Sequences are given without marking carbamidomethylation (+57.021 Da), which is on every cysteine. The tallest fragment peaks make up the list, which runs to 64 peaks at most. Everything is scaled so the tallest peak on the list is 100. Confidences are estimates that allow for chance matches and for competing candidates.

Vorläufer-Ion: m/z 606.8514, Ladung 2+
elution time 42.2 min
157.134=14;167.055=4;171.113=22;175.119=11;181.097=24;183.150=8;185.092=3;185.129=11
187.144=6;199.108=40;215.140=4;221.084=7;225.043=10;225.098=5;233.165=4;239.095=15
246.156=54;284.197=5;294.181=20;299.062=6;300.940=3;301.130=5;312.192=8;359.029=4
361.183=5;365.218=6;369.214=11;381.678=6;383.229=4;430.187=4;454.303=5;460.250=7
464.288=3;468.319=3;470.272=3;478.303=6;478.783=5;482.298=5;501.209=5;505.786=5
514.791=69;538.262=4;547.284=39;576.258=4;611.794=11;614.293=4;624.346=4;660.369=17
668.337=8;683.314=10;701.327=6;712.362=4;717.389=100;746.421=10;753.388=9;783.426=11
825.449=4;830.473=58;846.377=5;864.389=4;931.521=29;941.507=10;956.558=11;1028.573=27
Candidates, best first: {"LAPTIGISVDAR": 0.99}
Modifications: none | Monoisotopic mass: 1211.6874 Da | Matched intensity: 73% | Precursor neutral mass: 1211.688 Da | Order not fixed by the main ion series: L1-A2
Annotated peaks: 157.134 a2, 171.113 IG internal, 175.119 y1, 181.097 PT-H2O internal, 185.129 b2, 187.144 TI-CO internal, 199.108 PT internal, 215.140 TI internal, 246.156 y2, 284.197 IGI internal, 294.181 PTI-H2O internal, 312.192 PTI internal, 361.183 y3, 365.218 b4-H2O, 369.214 PTIG internal, 383.229 b4, 460.250 y4, 478.303 b5-H2O, 482.298 PTIGI internal, 505.786 y10-H2O++, 514.791 y10++, 547.284 y5, 660.369 y6, 717.389 y7, 830.473 y8, 931.521 y9, 1028.573 y10
Probable second peptide in the scan: HSEFISYPIYLHVSK, 3+, precursor 607.32. Ions: 225.098 b2, 470.272 y4, 501.209 b4, 614.293 b5, 701.327 b6, 746.421 y6, 864.389 b7, 956.558 y8

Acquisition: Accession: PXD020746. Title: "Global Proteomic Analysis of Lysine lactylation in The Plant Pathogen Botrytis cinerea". Mycelia grown in YEPD, lysed in urea buffer, TCA/acetone precipitated, trypsin digested, high-pH reverse-phase fractionated, anti-lactyllysine immunoaffinity enriched; nanoLC C18 reversed-phase, Q Exactive Orbitrap data-dependent MS/MS. Experimental condition: organism: Botrytis cinerea; strain: B05.10; material: mycelium; genotype: wild type; medium: YEPD; extract: anti-lactyllysine enriched tryptic peptides. Enzymatic digestion was performed using trypsin. Data were collected with HCD fragmentation on Q Exactive HF.